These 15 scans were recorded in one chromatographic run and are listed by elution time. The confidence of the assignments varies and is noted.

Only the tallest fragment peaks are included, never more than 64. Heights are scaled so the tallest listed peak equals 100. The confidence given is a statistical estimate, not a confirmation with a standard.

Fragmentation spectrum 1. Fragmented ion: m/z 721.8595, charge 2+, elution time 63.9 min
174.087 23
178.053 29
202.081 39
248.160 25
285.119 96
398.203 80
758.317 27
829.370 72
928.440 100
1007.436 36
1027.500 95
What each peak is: 248.160 is y2, 398.203 is b3-H2O, 1027.500 is y9
Peptide: C(+57.02)RVMTTGIFETK
Estimated confidence: 0.55

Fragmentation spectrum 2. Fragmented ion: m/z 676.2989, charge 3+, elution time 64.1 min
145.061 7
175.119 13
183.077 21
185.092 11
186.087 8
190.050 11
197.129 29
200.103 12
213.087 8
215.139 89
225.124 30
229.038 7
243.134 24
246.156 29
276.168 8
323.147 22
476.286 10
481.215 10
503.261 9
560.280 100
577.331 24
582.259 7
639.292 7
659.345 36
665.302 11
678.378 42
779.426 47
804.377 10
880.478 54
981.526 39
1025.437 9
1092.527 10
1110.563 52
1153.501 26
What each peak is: no assignments
Peptide: unknown
Some peaks fit a peptide that may have been co-isolated: EIETTTTTTVTR (2+), giving 175.119 is y1, 243.134 is b2, 276.168 is y2, 476.286 is y4, 577.331 is y5, 678.378 is y6, 779.426 is y7, 880.478 is y8, 981.526 is y9, 1110.563 is y10

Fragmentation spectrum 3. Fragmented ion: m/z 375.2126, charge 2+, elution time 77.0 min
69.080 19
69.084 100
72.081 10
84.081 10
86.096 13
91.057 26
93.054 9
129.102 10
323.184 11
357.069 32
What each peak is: 84.081 is Imm-K-NH3, 129.102 is y1-H2O
Peptide: KGDSKSK
Estimated confidence: 0.55

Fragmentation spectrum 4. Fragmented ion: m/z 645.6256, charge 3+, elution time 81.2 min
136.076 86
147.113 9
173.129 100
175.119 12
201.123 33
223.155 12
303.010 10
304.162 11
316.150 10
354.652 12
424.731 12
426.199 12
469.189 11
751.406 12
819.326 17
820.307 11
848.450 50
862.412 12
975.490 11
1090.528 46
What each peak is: no assignments
Peptide: no reliable match

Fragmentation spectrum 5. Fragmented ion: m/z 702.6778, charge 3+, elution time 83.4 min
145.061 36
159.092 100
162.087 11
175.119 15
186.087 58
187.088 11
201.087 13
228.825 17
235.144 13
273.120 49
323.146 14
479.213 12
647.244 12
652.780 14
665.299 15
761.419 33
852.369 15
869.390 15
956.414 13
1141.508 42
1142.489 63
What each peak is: no assignments
Peptide: unknown

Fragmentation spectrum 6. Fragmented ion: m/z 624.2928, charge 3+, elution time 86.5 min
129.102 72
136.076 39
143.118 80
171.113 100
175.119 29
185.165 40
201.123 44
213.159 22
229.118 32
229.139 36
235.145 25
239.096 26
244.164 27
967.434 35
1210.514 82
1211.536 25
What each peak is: 136.076 is Imm-Y, 143.118 is a2, 171.113 is b2, 175.119 is y1, 201.123 is int VE-CO, 229.118 is int VE, 967.434 is y8, 1210.514 is y10
Peptide: VAVEYVDQSGEEMMKR
Estimated confidence: 0.90
Mods: none
Elemental formula: C78H127N21O28S2
Share of listed intensity explained: 62%
Bond coverage: 4 of 15
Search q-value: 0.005

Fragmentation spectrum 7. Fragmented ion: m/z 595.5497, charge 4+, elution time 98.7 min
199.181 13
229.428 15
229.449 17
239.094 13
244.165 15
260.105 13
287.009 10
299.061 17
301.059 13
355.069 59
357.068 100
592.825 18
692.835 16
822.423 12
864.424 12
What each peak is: 244.165 is y2, 260.105 is b2, 592.825 is y10^2
Peptide: VC(+57.02)SVGSGSLNAYGILDNHYKPK
Estimated confidence: 0.60

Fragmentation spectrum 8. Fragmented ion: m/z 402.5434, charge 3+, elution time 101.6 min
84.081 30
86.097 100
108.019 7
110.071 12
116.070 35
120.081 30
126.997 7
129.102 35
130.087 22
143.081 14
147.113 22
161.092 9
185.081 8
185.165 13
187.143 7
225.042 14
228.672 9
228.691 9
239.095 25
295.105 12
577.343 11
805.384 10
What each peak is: no assignments
Peptide: unassigned

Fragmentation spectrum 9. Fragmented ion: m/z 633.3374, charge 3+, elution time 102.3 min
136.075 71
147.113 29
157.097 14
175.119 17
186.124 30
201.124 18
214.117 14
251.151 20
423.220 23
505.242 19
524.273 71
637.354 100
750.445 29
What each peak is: 136.075 is Imm-Y, 147.113 is y1, 186.124 is int VN-CO, 201.124 is int VT, 214.117 is int VN, 423.220 is y3, 524.273 is y4, 637.354 is y5, 750.445 is y6
Peptide: EAYKVTVNNEIITFEK
Estimated confidence: 0.90
Mods: none
Elemental formula: C86H136N20O28
Share of listed intensity explained: 85%
Bond coverage: 5 of 15
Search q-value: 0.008

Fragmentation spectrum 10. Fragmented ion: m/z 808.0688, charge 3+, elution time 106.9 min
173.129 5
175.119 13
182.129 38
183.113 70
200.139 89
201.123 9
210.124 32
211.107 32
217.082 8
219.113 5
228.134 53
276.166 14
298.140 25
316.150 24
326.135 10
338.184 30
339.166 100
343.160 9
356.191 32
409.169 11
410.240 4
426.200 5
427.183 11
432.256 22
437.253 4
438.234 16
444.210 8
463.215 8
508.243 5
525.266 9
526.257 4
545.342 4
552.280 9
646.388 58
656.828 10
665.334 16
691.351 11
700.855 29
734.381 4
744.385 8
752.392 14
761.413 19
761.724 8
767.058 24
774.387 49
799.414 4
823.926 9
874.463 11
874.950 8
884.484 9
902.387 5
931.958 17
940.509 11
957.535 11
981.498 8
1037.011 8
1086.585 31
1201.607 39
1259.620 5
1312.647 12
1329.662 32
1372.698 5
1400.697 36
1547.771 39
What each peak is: no assignments
Peptide: unknown

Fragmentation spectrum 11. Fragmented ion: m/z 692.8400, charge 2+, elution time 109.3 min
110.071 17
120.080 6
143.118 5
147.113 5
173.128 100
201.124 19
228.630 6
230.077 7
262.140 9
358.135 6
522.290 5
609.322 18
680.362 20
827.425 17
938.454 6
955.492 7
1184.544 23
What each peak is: no assignments
Peptide: none found
Some peaks fit a peptide that may have been co-isolated: SLNNQFASFIDK (2+), giving 147.113 is y1, 201.124 is b2, 262.140 is y2, 522.290 is y4, 609.322 is y5, 680.362 is y6, 827.425 is y7, 955.492 is y8

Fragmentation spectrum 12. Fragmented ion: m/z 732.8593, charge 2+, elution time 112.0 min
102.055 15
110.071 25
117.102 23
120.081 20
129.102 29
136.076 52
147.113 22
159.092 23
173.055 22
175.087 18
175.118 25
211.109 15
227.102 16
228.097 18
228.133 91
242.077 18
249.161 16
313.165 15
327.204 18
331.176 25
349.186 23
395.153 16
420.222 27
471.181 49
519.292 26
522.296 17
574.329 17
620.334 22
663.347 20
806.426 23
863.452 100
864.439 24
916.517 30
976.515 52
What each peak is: no assignments
Peptide: not identified

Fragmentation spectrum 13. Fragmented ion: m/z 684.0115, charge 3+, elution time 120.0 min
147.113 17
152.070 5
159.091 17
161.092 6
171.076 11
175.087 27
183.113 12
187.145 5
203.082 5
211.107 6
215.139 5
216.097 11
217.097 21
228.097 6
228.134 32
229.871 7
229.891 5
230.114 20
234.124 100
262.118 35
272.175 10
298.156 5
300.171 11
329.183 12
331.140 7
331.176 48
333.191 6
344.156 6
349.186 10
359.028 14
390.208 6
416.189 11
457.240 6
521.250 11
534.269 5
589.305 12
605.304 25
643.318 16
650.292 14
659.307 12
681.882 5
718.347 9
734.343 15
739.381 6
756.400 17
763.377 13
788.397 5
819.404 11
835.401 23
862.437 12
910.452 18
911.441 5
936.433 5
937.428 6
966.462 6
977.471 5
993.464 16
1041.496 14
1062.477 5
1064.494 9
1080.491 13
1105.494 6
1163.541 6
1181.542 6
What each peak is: no assignments
Peptide: not identified

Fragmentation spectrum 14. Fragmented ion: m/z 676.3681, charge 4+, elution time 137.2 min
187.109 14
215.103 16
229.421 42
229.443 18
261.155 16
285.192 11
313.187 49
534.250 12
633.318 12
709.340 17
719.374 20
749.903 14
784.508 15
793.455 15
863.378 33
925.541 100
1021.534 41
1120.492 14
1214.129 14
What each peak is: 187.109 is a2, 215.103 is b2, 261.155 is y2, 719.374 is y7, 1021.534 is b10
Peptide: VDLGTHIDGLIATAAHTVVVGASKDNK
Estimated confidence: 0.60

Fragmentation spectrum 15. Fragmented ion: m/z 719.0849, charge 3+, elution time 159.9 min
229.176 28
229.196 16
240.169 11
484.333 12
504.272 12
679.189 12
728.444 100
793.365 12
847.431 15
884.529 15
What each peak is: 484.333 is y4, 728.444 is y6, 884.529 is y8
Peptide: GFLFGPQVAIQLGVPFVPIR
Estimated confidence: 0.60

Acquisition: Species sampled: Caenorhabditis elegans. Young adult worms sonicated in PTS buffer; biotinylated proteins enriched on streptavidin agarose; reduced, alkylated, trypsin digested, detergent removed, C18 desalted. Sample conditions: material: whole animals, neuronal proteins labelled by TurboID; genotype: pan-neuronal pkc-1(A160E) gain of function; pan-neuronal TurboID; time: young adult; extract: streptavidin-enriched proteins, total peptides. Proteolysis: trypsin. Mass spectrometer: Q Exactive HF. Fragmentation method: HCD.